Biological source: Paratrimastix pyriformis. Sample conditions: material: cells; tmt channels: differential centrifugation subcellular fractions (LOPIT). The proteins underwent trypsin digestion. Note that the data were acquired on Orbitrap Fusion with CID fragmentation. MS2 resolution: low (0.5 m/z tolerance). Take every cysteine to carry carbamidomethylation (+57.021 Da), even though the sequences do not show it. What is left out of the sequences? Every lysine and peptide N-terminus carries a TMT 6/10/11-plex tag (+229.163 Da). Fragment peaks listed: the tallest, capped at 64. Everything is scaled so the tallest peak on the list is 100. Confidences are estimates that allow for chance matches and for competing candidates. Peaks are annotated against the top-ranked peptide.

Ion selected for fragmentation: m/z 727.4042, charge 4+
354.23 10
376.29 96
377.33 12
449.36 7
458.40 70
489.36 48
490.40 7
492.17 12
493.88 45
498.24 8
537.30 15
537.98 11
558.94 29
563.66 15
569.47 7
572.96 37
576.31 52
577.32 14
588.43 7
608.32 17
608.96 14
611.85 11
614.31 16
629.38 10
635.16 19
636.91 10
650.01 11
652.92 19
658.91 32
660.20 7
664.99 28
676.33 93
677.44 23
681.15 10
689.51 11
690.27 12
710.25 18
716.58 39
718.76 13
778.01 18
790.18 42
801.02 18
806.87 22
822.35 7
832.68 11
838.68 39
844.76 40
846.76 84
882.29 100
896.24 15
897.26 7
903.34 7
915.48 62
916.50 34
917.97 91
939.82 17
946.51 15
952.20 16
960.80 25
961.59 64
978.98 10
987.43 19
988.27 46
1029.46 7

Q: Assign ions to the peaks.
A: 376.29 (y(1) +K); 489.36 (y(2) +L); 576.31 (y(3) +S); 689.51 (y(4) +L); 915.48 (y(6) +PE); 458.40 (y(6)^2); 493.88 (y(7)^2 +A); 537.30 (y(8)^2 +S); 572.96 (y(9)^2 +A); 608.32 (y(10)^2 +A); 664.99 (y(11)^2 +I); 896.24 (y(15)^2); 939.82 (y(16)^2 +S); 676.33 (b(4)); 1029.46 (b(8)); 716.58 (b(12)^2); 790.18 (b(13)^2 +F); 846.76 (b(14)^2 +I); 882.29 (b(15)^2 +A); 917.97 (b(16)^2 +A); 822.35 (y(14)-H2O^2); 952.20 (b(17)-H2O^2); 377.33 (y(1) 13C); 490.40 (y(2) 13C); 577.32 (y(3) 13C); 677.44 (b(4) 13C); 916.50 (y(6) 13C)

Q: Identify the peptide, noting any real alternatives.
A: LGYIPAGQSEDAFIAASAPELSLK (0.99)